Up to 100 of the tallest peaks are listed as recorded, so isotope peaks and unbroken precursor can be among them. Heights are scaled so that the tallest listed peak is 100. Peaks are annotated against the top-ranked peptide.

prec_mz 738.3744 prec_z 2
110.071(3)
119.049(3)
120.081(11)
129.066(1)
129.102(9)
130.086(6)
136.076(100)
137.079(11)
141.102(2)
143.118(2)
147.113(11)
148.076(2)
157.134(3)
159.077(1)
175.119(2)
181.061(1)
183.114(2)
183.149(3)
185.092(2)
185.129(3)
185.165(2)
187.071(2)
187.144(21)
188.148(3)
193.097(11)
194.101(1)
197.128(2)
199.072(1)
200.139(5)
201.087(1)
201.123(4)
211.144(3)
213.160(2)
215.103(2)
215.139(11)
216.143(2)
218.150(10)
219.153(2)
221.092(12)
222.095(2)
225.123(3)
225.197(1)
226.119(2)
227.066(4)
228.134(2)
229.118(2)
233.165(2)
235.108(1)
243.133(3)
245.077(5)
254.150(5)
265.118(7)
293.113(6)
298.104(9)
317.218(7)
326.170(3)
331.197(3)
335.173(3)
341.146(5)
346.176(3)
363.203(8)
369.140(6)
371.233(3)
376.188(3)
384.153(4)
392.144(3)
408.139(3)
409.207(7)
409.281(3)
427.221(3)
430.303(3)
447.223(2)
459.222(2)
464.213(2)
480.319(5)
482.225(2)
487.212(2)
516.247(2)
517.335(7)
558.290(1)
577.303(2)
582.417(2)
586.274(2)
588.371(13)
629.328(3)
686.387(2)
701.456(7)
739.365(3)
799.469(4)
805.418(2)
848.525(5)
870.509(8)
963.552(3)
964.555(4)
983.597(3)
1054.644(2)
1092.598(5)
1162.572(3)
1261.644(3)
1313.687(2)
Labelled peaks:
147.113: y1
218.150: y2
317.218: y3
430.303: y4
517.335: y5
588.371: y6
701.456: y7
848.525: y8
963.552: y9
1092.598: y10
221.092: b2
384.153: b3
129.102: y1-H2O
130.086: y1-NH3
200.139: y2-H2O
201.123: y2-NH3
193.097: a2
157.134: internal IA-CO
159.077: internal AS
185.129: internal IA
185.165: internal LV-CO
213.160: internal LV
227.066: internal ED-H2O
245.077: internal ED
265.118: internal YE-CO
293.113: internal YE
376.188: internal DFI
392.144: internal EDF
408.139: internal YED
447.223: internal DFIA
120.081: imm F
136.076: imm Y
137.079: imm Y iso1
194.101: a2 iso1
219.153: y2 iso1
222.095: b2 iso1
Candidates:
#1 YGYEDFIASLVAK - secure
Mods: none
Theoretical neutral mass: 1474.7344 Da
Error: -0.1 ppm
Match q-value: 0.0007
From protein: T-complex protein 1 subunit theta (LOC118276309, A0A2H1VHH7)
Protein positions: 173-185

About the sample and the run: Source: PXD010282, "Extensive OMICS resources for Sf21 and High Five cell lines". Species in the dataset: Spodoptera frugiperda and Trichoplusia ni. The sample: strain: Sf21; material: cells; extract: tryptic peptides, high pH reversed-phase prefractionated; method: MaxQuant Andromeda peak list, HCD FTMS. Cleaved with trypsin. The software merged each recognised isotope cluster into one peak at charge 1.